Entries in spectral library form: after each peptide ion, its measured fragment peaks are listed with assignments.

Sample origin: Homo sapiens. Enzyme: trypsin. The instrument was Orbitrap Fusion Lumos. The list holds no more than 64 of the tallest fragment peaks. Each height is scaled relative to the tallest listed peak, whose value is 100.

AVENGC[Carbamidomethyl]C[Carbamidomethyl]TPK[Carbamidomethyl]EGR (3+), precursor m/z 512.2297
129.1020 <9>
143.1180 <100> <a2>
147.1126 <8>
147.1408 <6>
147.1644 <7>
147.1722 <7>
171.1128 <33> <b2>
175.1186 <10> <y1>
201.1228 <4> <internal-VE-CO>
226.0818 <8>
229.1182 <4> <internal-VE>
232.1404 <21> <y2>
270.1468 <4>
272.1721 <20>
283.1034 <12>
300.1291 <4>
322.1792 <5> <y5++>
332.1017 <4> <internal-NGC[Carbamidomethyl]>
361.1829 <7> <y3>
372.7034 <6> <y6++>
381.1789 <4>
396.1359 <4>
412.2194 <5> <internal-PK[Carbamidomethyl]E>
413.7519 <5>
443.1346 <8>
443.8496 <5>
452.7186 <17> <y7++>
466.5227 <4>
476.8983 <4>
482.1978 <15>
493.9162 <14>
494.8321 <13>
496.8741 <9>
503.7295 <10>
507.8513 <15>
508.0518 <18>
508.2561 <15>
508.6537 <6>
510.2242 <5>
515.3305 <7>
532.7351 <15> <y8++>
546.2979 <4> <y4>
561.2444 <44> <y9++>
566.2396 <5>
601.2471 <10>
609.7535 <9> <y10-NH3++>
618.2663 <38> <y10++>
629.2831 <5>
632.3383 <5>
643.3528 <84> <y5>
652.2681 <6> <b11++>
665.2720 <11>
673.7818 <46> <y11-H2O++>
682.7895 <34> <y11++>
688.7726 <6>
737.3499 <4>
744.3995 <28> <y6>
754.6414 <4>
855.4207 <4>
904.4284 <35> <y7>
926.4532 <5>
1064.4546 <6> <y8>
1121.4791 <9> <y9>
1133.4353 <5>
Confidence in the match: fairly high